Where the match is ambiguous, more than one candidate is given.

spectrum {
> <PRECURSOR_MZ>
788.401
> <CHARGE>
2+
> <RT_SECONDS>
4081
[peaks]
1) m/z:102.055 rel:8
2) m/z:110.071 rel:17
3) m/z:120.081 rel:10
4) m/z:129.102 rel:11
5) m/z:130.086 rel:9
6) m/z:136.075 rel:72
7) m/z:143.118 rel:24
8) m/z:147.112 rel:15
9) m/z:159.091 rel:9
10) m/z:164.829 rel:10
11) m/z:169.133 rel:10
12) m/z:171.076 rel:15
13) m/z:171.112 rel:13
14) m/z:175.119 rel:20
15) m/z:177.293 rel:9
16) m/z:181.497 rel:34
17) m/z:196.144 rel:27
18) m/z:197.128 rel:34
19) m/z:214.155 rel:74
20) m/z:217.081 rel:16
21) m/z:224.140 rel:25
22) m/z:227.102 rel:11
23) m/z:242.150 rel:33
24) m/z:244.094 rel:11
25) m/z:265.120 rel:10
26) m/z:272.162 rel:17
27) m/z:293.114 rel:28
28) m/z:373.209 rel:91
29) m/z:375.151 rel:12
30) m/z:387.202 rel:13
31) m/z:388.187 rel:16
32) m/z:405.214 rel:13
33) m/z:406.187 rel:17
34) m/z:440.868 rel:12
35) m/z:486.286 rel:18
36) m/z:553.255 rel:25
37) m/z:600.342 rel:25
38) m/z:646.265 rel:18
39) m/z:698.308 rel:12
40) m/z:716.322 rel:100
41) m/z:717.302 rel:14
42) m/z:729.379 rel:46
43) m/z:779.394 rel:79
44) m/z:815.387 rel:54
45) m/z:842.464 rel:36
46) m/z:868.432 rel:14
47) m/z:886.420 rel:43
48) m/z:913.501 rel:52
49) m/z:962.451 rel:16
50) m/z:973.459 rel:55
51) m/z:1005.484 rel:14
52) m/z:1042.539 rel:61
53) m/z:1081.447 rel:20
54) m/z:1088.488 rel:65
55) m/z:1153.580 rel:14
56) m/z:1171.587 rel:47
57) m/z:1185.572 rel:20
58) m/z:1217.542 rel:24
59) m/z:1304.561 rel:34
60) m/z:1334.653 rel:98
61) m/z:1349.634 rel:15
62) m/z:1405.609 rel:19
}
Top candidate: QIYEEAIENLPEK (prob. 99%)
PTMs: none; Calculated monoisotopic mass: 1574.7828 Da; Intensity explained: 57%; Protein's organism: Toxoplasma gondii; Residues the ladder does not order: Q1-I2, N9-L10, P11-E12
Fragment matches:
716.322	b6-H2O
1334.653	y11
373.209	y3
779.394	p-H2O 2+
214.155	a2
136.075	immonium Y
1042.539	y9
913.501	y8
1171.587	y10
729.379	y6
842.464	y7
242.150	b2
293.114	int YE
600.342	y5
224.140	b2-H2O
1185.572	b10-H2O
388.187	b3-NH3
147.112	y1
1153.580	y10-H2O
405.214	b3
387.202	b3-H2O
244.094	int EN
227.102	int PE
129.102	y1-H2O
265.120	int YE-CO
130.086	y1-NH3
102.055	immonium E

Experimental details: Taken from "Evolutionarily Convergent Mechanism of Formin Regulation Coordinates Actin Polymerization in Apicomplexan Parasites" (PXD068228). The sample material stems from Toxoplasma gondii ME49. Conditions of this sample: strain: ME49; extract: in-gel tryptic digest. Proteins were digested with trypsin. MS/MS acquired on Orbitrap Eclipse.